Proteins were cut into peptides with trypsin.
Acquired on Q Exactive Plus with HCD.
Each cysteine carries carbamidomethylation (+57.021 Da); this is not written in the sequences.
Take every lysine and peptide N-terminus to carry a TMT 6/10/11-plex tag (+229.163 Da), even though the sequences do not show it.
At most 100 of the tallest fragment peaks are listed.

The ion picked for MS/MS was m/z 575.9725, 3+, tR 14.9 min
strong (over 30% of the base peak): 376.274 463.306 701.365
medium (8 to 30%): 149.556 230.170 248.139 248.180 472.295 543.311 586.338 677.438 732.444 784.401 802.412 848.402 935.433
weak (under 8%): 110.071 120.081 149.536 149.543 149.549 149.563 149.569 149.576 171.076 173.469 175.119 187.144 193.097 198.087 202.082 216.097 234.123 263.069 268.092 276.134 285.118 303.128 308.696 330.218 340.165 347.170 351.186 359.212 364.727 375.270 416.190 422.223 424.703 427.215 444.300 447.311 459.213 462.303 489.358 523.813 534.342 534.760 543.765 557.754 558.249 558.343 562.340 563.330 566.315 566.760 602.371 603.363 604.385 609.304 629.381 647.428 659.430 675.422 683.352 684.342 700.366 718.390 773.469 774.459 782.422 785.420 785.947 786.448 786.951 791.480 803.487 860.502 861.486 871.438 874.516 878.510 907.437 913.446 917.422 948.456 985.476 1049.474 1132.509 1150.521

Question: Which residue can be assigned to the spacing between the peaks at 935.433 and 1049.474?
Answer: Taking the difference yields 114.041, in agreement with asparagine (N), residue mass 114.043.

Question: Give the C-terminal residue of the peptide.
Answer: Lysine (K).

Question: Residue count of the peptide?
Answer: It has 11 residues.

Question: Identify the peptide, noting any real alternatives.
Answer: EINDM[Oxidation]SNTLSK - high, 99%

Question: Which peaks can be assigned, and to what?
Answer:
internal NT-H2O	198.087
internal SN	202.082
internal NT	216.097
cleaved tag	230.170
internal DM[Oxidation]	263.069
internal SNT-H2O	285.118
internal SNT	303.128
y4-H2O++	330.218
b1	359.212
y1	376.274
a2	444.300
y2	463.306
b2	472.295
a3	558.343
b3	586.338
y4-H2O	659.430
y4	677.438
b4-H2O	683.352
b4-NH3	684.342
b4	701.365
y5-H2O	773.469
y5-NH3	774.459
b5-CH4SO	784.401
y5	791.480
b5	848.402
y6-H2O	860.502
y6-NH3	861.486
b6-CH4SO	871.438
y6	878.510
a6	907.437
b6-H2O	917.422
b6	935.433
b7-CH4SO	985.476
b7	1049.474
b8-H2O	1132.509
b8	1150.521

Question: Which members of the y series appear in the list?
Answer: y1, y2, y4, y5 and y6.